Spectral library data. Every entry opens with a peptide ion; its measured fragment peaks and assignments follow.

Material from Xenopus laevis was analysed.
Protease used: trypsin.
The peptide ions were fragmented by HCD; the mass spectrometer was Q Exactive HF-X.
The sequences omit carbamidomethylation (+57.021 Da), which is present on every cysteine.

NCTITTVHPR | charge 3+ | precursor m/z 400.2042
101.071 : 728
104.053 : 849
110.072 : 5032 immonium H
120.081 : 2889
129.102 : 2303
130.086 : 722
132.077 : 3121
133.043 : 948 immonium C(cam)
136.076 : 3876
140.070 : 781
143.118 : 850
147.113 : 677
158.092 : 920 y1-NH3
172.116 : 811
173.128 : 804
175.119 : 10000 y1
185.092 : 1290
187.144 : 4620
196.108 : 1966
201.124 : 737
203.103 : 2321
205.119 : 1034 y3++
214.811 : 1062
215.139 : 1282
217.137 : 2464
226.119 : 1472
231.098 : 807
245.129 : 3075
254.653 : 650 y4++
255.145 : 1010 y2-NH3
272.172 : 6119 y2
275.081 : 742 b2
285.135 : 1395
286.152 : 662
301.638 : 1135
305.177 : 809 y5++
313.162 : 821
334.164 : 4084
335.183 : 861
346.694 : 710 y6-H2O++
355.701 : 3973 y6++
356.992 : 944
358.517 : 1120
361.665 : 2106
375.003 : 1057
382.218 : 1248
383.202 : 2691
395.204 : 5704
409.230 : 2943 y3
414.178 : 701
508.299 : 2605 y4
551.305 : 1227
552.258 : 821
553.270 : 1002
555.278 : 1381
558.267 : 3235
570.299 : 1127
609.346 : 2224 y5
664.387 : 686
667.318 : 1125
668.365 : 653
685.328 : 6722
695.314 : 682
710.394 : 5730 y6
ID confidence: 99%

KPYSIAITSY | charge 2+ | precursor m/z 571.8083
101.071 : 750
103.124 : 717
110.072 : 1840
112.087 : 554
120.081 : 2181
129.102 : 10000
130.086 : 743
136.076 : 5723 immonium Y
147.113 : 1332
156.149 : 1034
161.092 : 1103
165.055 : 2759
171.076 : 1493
171.113 : 589
174.160 : 2091
175.119 : 2229
182.081 : 7812 y1
183.113 : 551
185.128 : 584
185.165 : 6206
186.124 : 909
189.087 : 2573
197.129 : 820
201.124 : 557
203.102 : 742
213.160 : 3689
214.979 : 828
214.991 : 1401
215.139 : 674
223.108 : 1901
226.155 : 553 b2
251.103 : 1212 y2-H2O
255.145 : 720
269.113 : 5718 y2
273.155 : 709
301.631 : 990
334.139 : 986
348.154 : 553 internal-PYS
370.160 : 842 y3
371.206 : 679 b3-H2O
417.245 : 659
443.228 : 765
476.251 : 657 b4
500.294 : 658
504.279 : 653
514.263 : 586
532.276 : 1575 internal-PYSIA
536.280 : 740
542.781 : 1128
589.289 : 1586
589.336 : 1224 b5
642.365 : 712 b6-H2O
660.370 : 5762 b6
718.338 : 2056
743.403 : 551
770.399 : 808
773.456 : 4309 b7
831.421 : 2100
856.495 : 1248 b8-H2O
866.430 : 617
874.500 : 840 b8
887.391 : 623
930.494 : 3230
969.447 : 740
ID confidence: 99%

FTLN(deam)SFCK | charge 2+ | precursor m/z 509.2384
101.071 : 547
102.055 : 356
103.123 : 1281
110.072 : 974
120.081 : 10000 immonium F
120.086 : 323
129.102 : 8135 y1-H2O
130.065 : 372
130.086 : 839 y1-NH3
131.117 : 286
133.043 : 969 immonium C(cam)
136.075 : 906
143.118 : 510
147.113 : 1904 y1
159.091 : 495
173.128 : 345
174.160 : 3469
175.119 : 620
176.107 : 4021
186.091 : 415
187.144 : 1012 internal-TL-CO
191.118 : 405
197.128 : 446 internal-TL-H2O
199.180 : 451
201.123 : 502 internal-LN(deam)-CO
207.112 : 320
215.139 : 469 internal-TL
221.128 : 3599 a2
226.118 : 316
229.118 : 510 internal-LN(deam)
231.113 : 1426 b2-H2O
235.119 : 1586
242.150 : 557
244.165 : 482
249.123 : 1445 b2
289.133 : 470 y2-H2O
290.116 : 312 y2-NH3
301.638 : 1357
307.143 : 3740 y2
308.107 : 368 internal-FC
316.151 : 301 internal-LN(deam)S
322.187 : 362
332.124 : 315
364.161 : 290
413.215 : 328
429.257 : 307
438.264 : 908
454.212 : 961 y3
472.287 : 323
473.783 : 696
505.315 : 421
541.243 : 2136 y4
554.852 : 415
619.373 : 389
642.375 : 303
656.271 : 2294 y5
667.900 : 427
668.397 : 566
728.347 : 278
755.401 : 311
769.354 : 3245 y6
773.403 : 2268
844.446 : 431
870.400 : 1569 y7
ID confidence: 99%

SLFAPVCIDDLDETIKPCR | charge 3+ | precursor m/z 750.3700
101.071 : 925
102.055 : 1027 immonium E
110.072 : 931
120.081 : 10000 immonium F
129.102 : 2252
136.076 : 647
169.134 : 4412 internal-PV-CO
173.129 : 7124 a2
174.160 : 451
175.119 : 723 y1
187.144 : 1825 internal-TI-CO
191.118 : 854 internal-FA-CO
197.128 : 2058 internal-PV
200.139 : 528
201.123 : 5859 b2
215.140 : 555 internal-TI
219.114 : 668 internal-FA
233.165 : 808
246.127 : 1414 internal-CI-CO
260.106 : 413 internal-VC
266.150 : 443
274.122 : 504 internal-CI
301.115 : 471
301.627 : 1185
301.649 : 1715
303.171 : 1311
327.143 : 1060
348.191 : 4883 b3
357.159 : 3181 internal-PVC
380.191 : 808
389.149 : 452 internal-CID
419.229 : 718 b4
432.203 : 6895 y3
452.239 : 526 y7++
470.244 : 728 internal-PVCI
504.176 : 1013 internal-CIDD
560.297 : 3232 y4
585.272 : 901 internal-PVCID
610.965 : 2639
615.281 : 405
623.809 : 697 y10++
643.273 : 708
661.279 : 636
673.383 : 562 y5
681.321 : 1159 y11++
682.293 : 563
700.299 : 1018 internal-PVCIDD
723.660 : 398
737.865 : 1026 y12++
774.432 : 1188 y6
810.367 : 403
817.880 : 6694 y13++
867.413 : 1129 y14++
903.472 : 1185 y7
915.941 : 5386 y15++
928.414 : 423
951.459 : 1299 y16++
1017.536 : 729
1018.500 : 2222 y8
1131.583 : 1107 y9
1246.607 : 1455 y10
1361.637 : 3015 y11
1474.719 : 1738 y12
1634.732 : 1833
ID confidence: 99%